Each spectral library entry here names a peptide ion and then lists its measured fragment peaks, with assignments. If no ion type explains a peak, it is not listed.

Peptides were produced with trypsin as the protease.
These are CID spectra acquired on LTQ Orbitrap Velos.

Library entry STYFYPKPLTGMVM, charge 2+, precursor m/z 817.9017
249.126;31 <y2>
334.139;84 <b3-H2O>
471.225;37 <a4>
474.200;36 <internal YFY>
481.209;39 <b4-H2O>
499.218;135 <b4>
538.236;53 <y5>
634.287;65 <a5>
644.272;191 <b5-H2O>
662.280;381 <b5>
693.840;284 <b12(2+)>
723.858;96 <y12(2+)>
734.369;158 <b13-H2O(2+)>
743.375;999 <b13(2+)>
748.373;53 <y7>
887.426;51 <b7>
973.521;770 <y9>
1097.562;74 <b9>
1136.584;243 <y10>
1198.606;55 <b10>
1283.663;42 <y11>
1386.673;280 <b12>
Estimated probability: 0.99